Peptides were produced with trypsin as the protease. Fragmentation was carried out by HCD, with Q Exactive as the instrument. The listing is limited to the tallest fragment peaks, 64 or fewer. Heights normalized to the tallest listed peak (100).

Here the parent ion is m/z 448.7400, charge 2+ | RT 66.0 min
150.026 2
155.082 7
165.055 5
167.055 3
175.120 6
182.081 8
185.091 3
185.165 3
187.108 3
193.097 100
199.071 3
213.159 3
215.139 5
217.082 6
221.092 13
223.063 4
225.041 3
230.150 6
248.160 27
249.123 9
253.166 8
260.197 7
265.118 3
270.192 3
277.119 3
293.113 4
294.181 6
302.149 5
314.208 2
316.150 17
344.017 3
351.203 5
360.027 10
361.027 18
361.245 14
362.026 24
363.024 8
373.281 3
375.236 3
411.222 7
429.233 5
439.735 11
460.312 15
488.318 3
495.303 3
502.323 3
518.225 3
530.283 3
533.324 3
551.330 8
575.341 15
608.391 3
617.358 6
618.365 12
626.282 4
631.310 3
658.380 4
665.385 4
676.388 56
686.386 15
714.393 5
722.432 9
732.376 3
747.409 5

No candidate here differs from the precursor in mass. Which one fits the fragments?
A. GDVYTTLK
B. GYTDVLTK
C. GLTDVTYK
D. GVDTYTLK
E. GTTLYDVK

GYTDVLTK, listed as B.

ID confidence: near certain, 99%
Peak identities: int. VL-28 at 185.165, a2 at 193.097, int. TD-18 at 199.071, int. VL at 213.159, int. LT at 215.139, int. TD at 217.082, b2 at 221.092, y2-18 at 230.150, y2 at 248.160, int. YT at 265.118, int. VLT at 314.208, int. TDV at 316.150, y3 at 361.245, y7-18^2 at 411.222, int. TDVL at 429.233, precursor-18^2 at 439.735, y4 at 460.312, b5-18 at 518.225, y5 at 575.341, b6-18 at 631.310, y6-18 at 658.380, y6 at 676.388